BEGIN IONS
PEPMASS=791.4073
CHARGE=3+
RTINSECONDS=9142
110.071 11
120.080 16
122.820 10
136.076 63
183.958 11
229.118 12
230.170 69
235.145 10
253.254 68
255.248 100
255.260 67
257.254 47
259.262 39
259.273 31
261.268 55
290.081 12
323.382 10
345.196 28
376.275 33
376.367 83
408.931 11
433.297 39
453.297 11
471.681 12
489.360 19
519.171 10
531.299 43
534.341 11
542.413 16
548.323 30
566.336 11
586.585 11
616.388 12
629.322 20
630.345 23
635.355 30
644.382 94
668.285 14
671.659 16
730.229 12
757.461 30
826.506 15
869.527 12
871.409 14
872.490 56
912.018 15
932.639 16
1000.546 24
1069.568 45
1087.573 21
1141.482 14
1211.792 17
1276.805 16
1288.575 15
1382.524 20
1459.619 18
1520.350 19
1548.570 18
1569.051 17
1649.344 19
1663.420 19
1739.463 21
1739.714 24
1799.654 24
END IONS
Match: [+229.1629]-DVSIIDAGSYVC[+57.0215]EVSDGK[+229.1629], 99%
PTMs: a TMT 6/10/11-plex tag on the N-terminus, carbamidomethylation on C12 and a TMT 6/10/11-plex tag on K18
Formula: C96[13C]8H168N22[15N]2O36S
Theoretical neutral mass: 2371.1983 Da
Error: +0.8 ppm
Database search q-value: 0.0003
Source protein: Obscurin-RhoGEF (MGAL_10B050380, A0A8B6D3Z8)
Protein's organism: Mytilus galloprovincialis
Precursor neutral mass: 2371.200 Da
Order not shown by the fragments: V2-S3, A7-G8, Y10-V14
Explained peaks: 136.076 Y immonium, 230.170 tag ion, 345.196 b1, 376.275 y1, 433.297 y2, 531.299 b3, 548.323 y3, 616.388 a4, 635.355 y4, 644.382 b4, 757.461 b5, 872.490 b6, 1000.546 b8, 1069.568 b9-H2O, 1087.573 b9

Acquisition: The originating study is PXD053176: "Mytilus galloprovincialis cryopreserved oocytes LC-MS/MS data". The sample is from Mytilus galloprovincialis. Proteins were cut into peptides with trypsin. Tandem mass spectra were obtained on LTQ Orbitrap Elite.